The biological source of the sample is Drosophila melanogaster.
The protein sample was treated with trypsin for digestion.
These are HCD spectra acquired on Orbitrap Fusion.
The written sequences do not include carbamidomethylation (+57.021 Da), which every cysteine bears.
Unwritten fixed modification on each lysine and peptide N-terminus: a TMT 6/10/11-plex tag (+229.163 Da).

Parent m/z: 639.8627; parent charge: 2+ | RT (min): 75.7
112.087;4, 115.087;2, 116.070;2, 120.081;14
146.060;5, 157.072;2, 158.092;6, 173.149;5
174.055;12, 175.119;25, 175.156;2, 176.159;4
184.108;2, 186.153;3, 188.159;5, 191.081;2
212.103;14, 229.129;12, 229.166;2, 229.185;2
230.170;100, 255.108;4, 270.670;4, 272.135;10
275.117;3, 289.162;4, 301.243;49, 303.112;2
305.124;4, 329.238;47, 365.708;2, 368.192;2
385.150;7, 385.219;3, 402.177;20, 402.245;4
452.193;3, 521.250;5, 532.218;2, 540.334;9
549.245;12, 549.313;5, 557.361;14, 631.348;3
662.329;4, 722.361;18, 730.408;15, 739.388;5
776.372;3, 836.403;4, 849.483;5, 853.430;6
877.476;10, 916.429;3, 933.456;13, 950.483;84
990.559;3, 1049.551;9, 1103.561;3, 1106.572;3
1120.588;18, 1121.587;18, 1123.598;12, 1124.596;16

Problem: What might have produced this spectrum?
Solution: VPNW[+3.9949]FLNR, 0.90

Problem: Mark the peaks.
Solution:
m/z 175.119: y1
m/z 289.162: y2
m/z 402.245: y3
m/z 549.313: y4
m/z 739.388: y5
m/z 853.430: y6
m/z 950.483: y7
m/z 329.238: b1
m/z 540.334: b3
m/z 730.408: b4
m/z 877.476: b5
m/z 990.559: b6
m/z 158.092: y1-NH3
m/z 272.135: y2-NH3
m/z 385.219: y3-NH3
m/z 722.361: y5-NH3
m/z 836.403: y6-NH3
m/z 933.456: y7-NH3
m/z 301.243: a1
m/z 849.483: a5
m/z 631.348: precursor-NH3^2
m/z 184.108: int(PN-CO)
m/z 212.103: int(PN)
m/z 305.124: int(NW[+3.9949])
m/z 402.177: int(PNW[+3.9949])
m/z 452.193: int(NW[+3.9949]F)
m/z 549.245: int(PNW[+3.9949]F)
m/z 662.329: int(PNW[+3.9949]FL)
m/z 776.372: int(PNW[+3.9949]FLN)
m/z 112.087: imm R-NH3
m/z 120.081: imm F
m/z 230.170: intact tag

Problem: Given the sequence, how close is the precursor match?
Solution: The calculated m/z comes out at 639.8614, for an error of +2.0 ppm.

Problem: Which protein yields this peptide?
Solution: Small ribosomal subunit protein uS13 (RpS18, P41094), residues 79 to 86 (shared; other genes: 1).